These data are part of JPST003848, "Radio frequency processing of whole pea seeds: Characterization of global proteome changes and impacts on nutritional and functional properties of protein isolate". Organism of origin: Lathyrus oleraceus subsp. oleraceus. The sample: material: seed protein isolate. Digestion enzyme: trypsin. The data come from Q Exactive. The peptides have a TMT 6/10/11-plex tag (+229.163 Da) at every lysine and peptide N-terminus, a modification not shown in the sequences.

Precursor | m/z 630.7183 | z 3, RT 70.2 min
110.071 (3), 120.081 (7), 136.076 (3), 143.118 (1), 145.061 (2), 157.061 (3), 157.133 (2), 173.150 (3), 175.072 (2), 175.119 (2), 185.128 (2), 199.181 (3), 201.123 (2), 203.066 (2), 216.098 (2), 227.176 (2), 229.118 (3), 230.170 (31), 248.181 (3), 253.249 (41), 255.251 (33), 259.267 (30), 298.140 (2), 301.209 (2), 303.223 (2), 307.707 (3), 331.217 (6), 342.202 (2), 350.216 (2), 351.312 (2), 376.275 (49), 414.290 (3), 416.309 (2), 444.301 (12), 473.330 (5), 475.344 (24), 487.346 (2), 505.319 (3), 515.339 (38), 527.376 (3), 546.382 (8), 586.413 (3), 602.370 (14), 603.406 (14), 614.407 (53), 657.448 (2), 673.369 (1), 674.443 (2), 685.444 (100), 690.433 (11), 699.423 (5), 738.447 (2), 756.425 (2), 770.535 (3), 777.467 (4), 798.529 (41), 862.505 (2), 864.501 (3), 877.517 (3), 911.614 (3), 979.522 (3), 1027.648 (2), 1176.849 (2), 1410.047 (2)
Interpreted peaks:
  145.061 int SG
  157.061 int SS-H2O
  157.133 int LA-CO
  175.072 int SS
  185.128 int LA
  199.181 int LL-CO
  201.123 int LD-CO
  203.066 int DS
  216.098 int SGA
  227.176 int LL
  229.118 int LD
  230.170 whole tag
  303.223 a1+
  331.217 b1+
  342.202 int LLD
  376.275 y1+
  416.309 a2+
  444.301 b2+
  475.344 y2+
  487.346 a3+
  515.339 b3+
  546.382 y3+
  586.413 a4+
  603.406 y4+
  614.407 b4+
  657.448 a5+
  685.444 b5+
  690.433 y5+
  770.535 a6+
  777.467 y6+
  798.529 b6+
  864.501 y7+
  911.614 b7+
  979.522 y8+
Best candidate: TLAVALLDSSSGAVK 99%
PTMs: only the fixed ones
Calculated monoisotopic mass: 1889.1239 Da
Precursor mass error: +4.8 ppm
Share of listed intensity explained: 70%
Backbone bonds with an ion: 14 of 14
Measured neutral mass: 1889.133 Da
Order not shown by the fragments: none